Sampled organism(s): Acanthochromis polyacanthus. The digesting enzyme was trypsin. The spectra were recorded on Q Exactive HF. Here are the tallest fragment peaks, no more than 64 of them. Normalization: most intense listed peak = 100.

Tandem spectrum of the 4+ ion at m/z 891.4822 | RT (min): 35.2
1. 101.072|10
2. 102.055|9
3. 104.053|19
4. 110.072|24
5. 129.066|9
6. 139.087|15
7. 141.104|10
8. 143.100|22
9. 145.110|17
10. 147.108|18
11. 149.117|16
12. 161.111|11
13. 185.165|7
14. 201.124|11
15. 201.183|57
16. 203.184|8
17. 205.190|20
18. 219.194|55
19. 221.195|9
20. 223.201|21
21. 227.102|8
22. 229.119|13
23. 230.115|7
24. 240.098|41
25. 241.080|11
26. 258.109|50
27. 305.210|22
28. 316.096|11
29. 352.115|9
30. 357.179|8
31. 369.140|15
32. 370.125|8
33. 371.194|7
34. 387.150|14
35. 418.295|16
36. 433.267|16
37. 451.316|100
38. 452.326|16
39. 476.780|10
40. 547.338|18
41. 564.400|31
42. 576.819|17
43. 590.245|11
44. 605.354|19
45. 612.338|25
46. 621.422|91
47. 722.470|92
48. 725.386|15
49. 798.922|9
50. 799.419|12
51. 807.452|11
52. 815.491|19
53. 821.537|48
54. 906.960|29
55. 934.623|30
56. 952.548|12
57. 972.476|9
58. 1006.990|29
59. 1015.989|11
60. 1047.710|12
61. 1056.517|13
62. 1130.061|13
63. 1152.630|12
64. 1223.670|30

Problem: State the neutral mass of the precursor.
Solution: In daltons, 3561.900, from (m/z − 1.00728) × 4.

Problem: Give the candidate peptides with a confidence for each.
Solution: [iTRAQ8plex]-QTAPIHAEAPEFTDMSVEQEILVTGIK[iTRAQ8plex]
P(correct): 99%

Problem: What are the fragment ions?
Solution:
451.316	y1 +K[iTRAQ8plex]
564.400	y2 +I
621.422	y3 +G
722.470	y4 +T
821.537	y5 +V
934.623	y6 +L
1047.710	y7 +I
433.267	b1 +[iTRAQ8plex]-Q
605.354	b3 +TA
815.491	b5 +PI
952.548	b6 +H
476.780	b6++
1152.630	b8 +AE
576.819	b8++
1223.670	b9 +A
612.338	b9++
725.386	b11++ +PE
798.922	b12++ +F
906.960	b14++ +TD
972.476	b15++ +M
1015.989	b16++ +S
1130.061	b18++ +VE
1006.990	b16-H2O++
1056.517	b17-H2O++
201.124	VT internal
227.102	PE internal
229.119	VE internal
230.115	EQ-CO internal
240.098	EQ-H2O internal
258.109	EQ internal
357.179	VEQ internal
369.140	EQE-H2O internal
371.194	QEI internal
387.150	EQE internal
590.245	PEFTD internal
101.072	imm. Q
102.055	imm. E
104.053	imm. M
110.072	imm. H
305.210	cleaved tag
799.419	b12++ iso1

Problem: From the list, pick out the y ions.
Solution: y1, y2, y3, y4, y5, y6 and y7.

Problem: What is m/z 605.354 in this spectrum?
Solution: The peak at m/z 605.354 belongs to b3, i.e. the first 3 residues (QTA), charge 1+.

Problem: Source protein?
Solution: ATP synthase subunit beta (A0A3Q1G2D2), residues 151 to 177.